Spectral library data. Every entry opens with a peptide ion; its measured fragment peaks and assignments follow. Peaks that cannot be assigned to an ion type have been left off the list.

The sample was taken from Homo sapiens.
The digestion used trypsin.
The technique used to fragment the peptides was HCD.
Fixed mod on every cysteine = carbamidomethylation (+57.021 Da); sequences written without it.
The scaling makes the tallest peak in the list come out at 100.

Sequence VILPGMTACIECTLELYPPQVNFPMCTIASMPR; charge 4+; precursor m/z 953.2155
[101.072, 5] (imm. Q)
[102.056, 4] (imm. E)
[104.054, 4] (imm. M)
[120.082, 18] (imm. F)
[133.044, 7] (imm. C(cam))
[136.076, 17] (imm. Y)
[175.120, 6] (y1)
[185.166, 19] (a2)
[187.145, 5] (internal-TL-CO)
[197.130, 3] (internal-TL-H2O)
[201.107, 4] (internal-PM-CO)
[213.161, 46] (b2)
[215.140, 6] (internal-TL)
[226.120, 11] (internal-PQ)
[229.102, 3] (internal-PM)
[243.134, 12] (internal-IE)
[255.146, 5] (y2-NH3)
[272.172, 15] (y2)
[323.173, 14] (internal-PPQ)
[325.188, 5] (internal-PQV)
[326.246, 16] (b3)
[344.185, 4] (internal-TLE)
[387.174, 3] (internal-PGMT)
[403.214, 7] (y3)
[422.242, 15] (internal-PPQV)
[458.210, 3] (internal-PGMTA)
[490.247, 13] (y4)
[504.215, 4] (internal-IECT)
[536.285, 18] (internal-PPQVN)
[561.285, 25] (y5)
[582.274, 13] (y10^2)
[586.302, 5] (internal-PQVNF)
[611.360, 7] (b6)
[618.242, 5] (internal-PGMTAC)
[655.811, 5] (y11^2)
[674.374, 10] (y6)
[683.355, 27] (internal-PPQVNF)
[775.417, 15] (y7)
[783.437, 3] (b8)
[874.916, 4] (y15^2)
[875.421, 6] (y15^2 iso1)
[914.438, 4] (y16-H2O^2)
[914.941, 5] (y16-NH3^2)
[915.438, 8] (y16-NH3^2 iso1)
[923.448, 100] (y16^2)
[935.445, 15] (y8)
[943.474, 7] (b9)
[1004.978, 6] (y17^2)
[1056.564, 6] (b10)
[1066.493, 7] (y9)
[1163.541, 53] (y10)
[1185.612, 6] (b11)
[1310.611, 9] (y11)
[1424.649, 8] (y12)
[1523.729, 5] (y13)
Match confidence: 0.99

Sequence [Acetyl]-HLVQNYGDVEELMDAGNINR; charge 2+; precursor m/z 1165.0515
[110.072, 12] (imm. H)
[136.076, 1] (imm. Y)
[152.082, 18] (a1)
[175.120, 6] (y1)
[180.077, 77] (b1)
[185.166, 1] (internal-LV-CO)
[213.160, 2] (internal-LV)
[265.166, 2] (a2)
[272.137, 2] (y2-NH3)
[289.163, 2] (y2)
[293.161, 100] (b2)
[341.219, 2] (internal-LVQ)
[342.178, 2] (internal-VQN)
[364.238, 9] (a3)
[392.230, 32] (b3)
[402.247, 2] (y3)
[455.261, 2] (internal-LVQN)
[516.294, 2] (y4)
[520.291, 16] (b4)
[573.315, 14] (y5)
[616.323, 2] (b5-H2O)
[634.330, 23] (b5)
[644.348, 43] (y6)
[759.380, 16] (y7)
[797.393, 22] (b6)
[854.424, 5] (b7)
[890.414, 15] (y8)
[969.441, 12] (b8)
[1003.499, 12] (y9)
[1068.510, 7] (b9)
[1132.540, 11] (y10)
[1156.042, 10] (parent-H2O^2)
[1156.544, 24] (parent-NH3^2)
[1197.568, 5] (b10)
[1261.581, 14] (y11)
[1326.595, 3] (b11)
[1360.651, 18] (y12)
[1439.684, 5] (b12)
[1475.672, 8] (y13)
[1532.708, 30] (y14)
[1695.763, 15] (y15)
[1809.805, 16] (y16)
[1937.866, 11] (y17)
[2036.953, 10] (y18)
[2150.023, 5] (y19)
Match confidence: 0.99